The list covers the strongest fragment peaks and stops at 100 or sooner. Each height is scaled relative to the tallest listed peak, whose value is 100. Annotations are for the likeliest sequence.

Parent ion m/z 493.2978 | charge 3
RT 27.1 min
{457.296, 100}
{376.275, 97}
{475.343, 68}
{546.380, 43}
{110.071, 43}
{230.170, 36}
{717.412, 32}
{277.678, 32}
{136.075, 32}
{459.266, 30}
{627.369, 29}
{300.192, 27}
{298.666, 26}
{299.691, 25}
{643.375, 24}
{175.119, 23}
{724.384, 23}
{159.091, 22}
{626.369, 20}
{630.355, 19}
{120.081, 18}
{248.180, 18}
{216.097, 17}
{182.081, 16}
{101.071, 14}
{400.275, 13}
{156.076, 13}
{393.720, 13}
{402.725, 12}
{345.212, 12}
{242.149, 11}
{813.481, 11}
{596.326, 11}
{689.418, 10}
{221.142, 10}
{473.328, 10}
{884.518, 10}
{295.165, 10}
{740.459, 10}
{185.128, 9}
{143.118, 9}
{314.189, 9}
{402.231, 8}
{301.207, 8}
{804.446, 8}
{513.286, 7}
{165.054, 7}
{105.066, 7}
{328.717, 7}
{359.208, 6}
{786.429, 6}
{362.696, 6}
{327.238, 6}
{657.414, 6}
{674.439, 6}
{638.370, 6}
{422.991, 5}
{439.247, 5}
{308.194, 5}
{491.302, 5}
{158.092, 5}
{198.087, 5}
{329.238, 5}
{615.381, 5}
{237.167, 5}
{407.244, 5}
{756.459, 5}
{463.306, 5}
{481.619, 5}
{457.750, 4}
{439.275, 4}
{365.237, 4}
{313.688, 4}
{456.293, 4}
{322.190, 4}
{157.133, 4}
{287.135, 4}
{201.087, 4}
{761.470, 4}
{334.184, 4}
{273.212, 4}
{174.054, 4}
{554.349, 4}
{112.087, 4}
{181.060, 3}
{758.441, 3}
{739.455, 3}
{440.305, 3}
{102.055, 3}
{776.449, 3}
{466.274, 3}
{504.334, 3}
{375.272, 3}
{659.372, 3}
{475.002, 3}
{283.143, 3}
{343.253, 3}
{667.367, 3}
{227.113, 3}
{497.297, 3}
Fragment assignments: b3 (457.30), y1 (376.28), y2 (475.34), y3 (546.38), intact tag (230.17), b5 (717.41), Y immonium (136.08), Q immonium (101.07), b2 (400.28), a5 (689.42), b1 (301.21), b6 (804.45), b6-H2O (786.43), y4-NH3 (657.41), y4 (674.44), int. SQA (287.14), y5 (761.47), a1 (273.21), b4 (554.35), a6 (776.45)
Candidates:
1. [TMT6plex]-AVGPYSQAVK[TMT6plex]	99%
Molecular formula: C62[13C]8H114N14[15N]2O18; Calculated monoisotopic mass: 1476.8706 Da; Matched intensity: 39%; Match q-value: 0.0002; Precursor neutral mass: 1476.872 Da; Order taken from the database: none
Looks chimeric with: [TMT6plex]-VQWIGAHGGAVR [z=3] - y1 (175.12), y5 (459.27), y6 (596.33), b3 (643.38), y7 (667.37), y8 (724.38), b4 (756.46), b5 (813.48), b6 (884.52)

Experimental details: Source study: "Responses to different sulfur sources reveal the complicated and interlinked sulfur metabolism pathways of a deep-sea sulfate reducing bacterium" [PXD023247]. Sample source (organism): Oceanidesulfovibrio marinus. The sample: run type: fraction series; strain: CS1; material: cells. Cleavage enzyme: trypsin. The fragmentation method was HCD, and the measurements were made on Q Exactive Plus.